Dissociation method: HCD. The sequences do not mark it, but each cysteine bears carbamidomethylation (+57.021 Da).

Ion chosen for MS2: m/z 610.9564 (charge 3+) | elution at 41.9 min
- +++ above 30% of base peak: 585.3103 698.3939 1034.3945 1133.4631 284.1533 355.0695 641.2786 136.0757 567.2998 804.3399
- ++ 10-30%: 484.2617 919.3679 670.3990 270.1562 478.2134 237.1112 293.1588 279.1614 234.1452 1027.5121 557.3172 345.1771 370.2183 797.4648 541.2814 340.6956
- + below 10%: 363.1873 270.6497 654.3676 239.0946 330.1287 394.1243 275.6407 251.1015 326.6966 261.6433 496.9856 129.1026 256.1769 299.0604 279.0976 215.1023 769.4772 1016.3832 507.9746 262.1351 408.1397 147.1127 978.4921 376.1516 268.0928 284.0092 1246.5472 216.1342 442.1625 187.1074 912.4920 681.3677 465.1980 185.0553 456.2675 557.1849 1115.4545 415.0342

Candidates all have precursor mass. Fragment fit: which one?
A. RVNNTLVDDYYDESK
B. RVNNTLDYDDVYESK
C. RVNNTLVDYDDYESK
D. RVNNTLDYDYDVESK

Candidate A. For the b and y ions, the match counts are 19 for A, 11 for B, 16 for C and 11 for D.

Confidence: 0.99
Peaks accounted for:
mz,ion
129.1026,y(1)-H2O
136.0757,imm(Y)
147.1127,y(1)
187.1074,int. VD-CO
215.1023,int. VD
216.1342,y(2)-H2O
234.1452,y(2)
251.1015,int. DY-CO
256.1769,b(2)
279.0976,int. DY
284.1533,b(5)-H2O++
293.1588,b(5)++
330.1287,int. VDD
340.6956,b(6)-H2O++
345.1771,y(3)-H2O
363.1873,y(3)
370.2183,b(3)
394.1243,int. DDY
408.1397,int. YDE
442.1625,int. DYY
456.2675,a(4)
478.2134,y(4)
484.2617,b(4)
557.1849,int. DDYY
557.3172,a(5)
567.2998,b(5)-H2O
585.3103,b(5)
641.2786,y(5)
670.3990,a(6)
681.3677,b(6)-NH3
698.3939,b(6)
797.4648,b(7)
804.3399,y(6)
912.4920,b(8)
919.3679,y(7)
1016.3832,y(8)-H2O
1027.5121,b(9)
1034.3945,y(8)
1115.4545,y(9)-H2O
1133.4631,y(9)
1246.5472,y(10)